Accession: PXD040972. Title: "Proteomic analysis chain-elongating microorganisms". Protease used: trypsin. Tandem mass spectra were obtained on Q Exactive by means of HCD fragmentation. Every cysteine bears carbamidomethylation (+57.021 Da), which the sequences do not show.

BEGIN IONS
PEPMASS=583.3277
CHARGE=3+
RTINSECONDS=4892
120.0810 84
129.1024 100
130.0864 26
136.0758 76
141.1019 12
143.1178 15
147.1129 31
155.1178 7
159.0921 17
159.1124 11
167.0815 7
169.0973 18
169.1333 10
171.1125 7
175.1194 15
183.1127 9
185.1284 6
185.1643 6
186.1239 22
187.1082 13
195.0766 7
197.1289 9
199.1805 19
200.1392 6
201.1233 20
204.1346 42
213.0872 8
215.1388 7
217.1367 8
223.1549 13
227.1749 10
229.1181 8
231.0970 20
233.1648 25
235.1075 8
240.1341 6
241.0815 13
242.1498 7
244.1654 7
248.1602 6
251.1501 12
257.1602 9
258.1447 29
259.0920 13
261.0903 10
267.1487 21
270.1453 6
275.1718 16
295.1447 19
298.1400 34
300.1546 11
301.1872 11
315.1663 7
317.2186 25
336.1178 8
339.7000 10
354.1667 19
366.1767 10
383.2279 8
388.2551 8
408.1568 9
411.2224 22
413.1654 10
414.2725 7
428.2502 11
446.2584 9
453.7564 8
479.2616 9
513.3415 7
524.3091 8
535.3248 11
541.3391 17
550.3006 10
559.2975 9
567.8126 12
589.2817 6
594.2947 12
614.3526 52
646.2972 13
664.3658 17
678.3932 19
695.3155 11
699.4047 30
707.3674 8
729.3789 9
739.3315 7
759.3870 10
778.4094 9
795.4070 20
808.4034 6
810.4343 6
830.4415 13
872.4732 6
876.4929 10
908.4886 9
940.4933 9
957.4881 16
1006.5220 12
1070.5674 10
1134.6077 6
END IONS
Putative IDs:
1. KADIIHIDIDPAEIGK	90%
PTMs: none | Intensity explained: 40% | Observed mass: 1746.961 Da | Residues whose order the peaks leave open: P11-A12
What each peak is: 129.1024 (y(1)-H2O) | 130.0864 (y(1)-NH3) | 147.1129 (y(1)) | 159.1124 (y(3)++) | 183.1127 (b(2)-NH3) | 186.1239 (y(2)-H2O) | 187.1082 (y(2)-NH3) | 200.1392 (b(2)) | 204.1346 (y(2)) | 298.1400 (b(3)-NH3) | 300.1546 (ADI internal) | 315.1663 (b(3)) | 317.2186 (y(3)) | 339.7000 (b(6)++) | 366.1767 (HID internal) | 411.2224 (b(4)-NH3) | 413.1654 (DPAE internal) | 428.2502 (b(4)) | 446.2584 (y(4)) | 453.7564 (b(8)++) | 479.2616 (DIIH internal) | 513.3415 (a(5)) | 524.3091 (b(5)-NH3) | 541.3391 (b(5)) | 559.2975 (b(10)-NH3++) | 567.8126 (b(10)++) | 614.3526 (y(6)) | 678.3932 (b(6)) | 707.3674 (b(13)-H2O++) | 729.3789 (y(7)) | 810.4343 (y(15)++) | 957.4881 (y(9)) | 1070.5674 (y(10)) | 1134.6077 (b(10))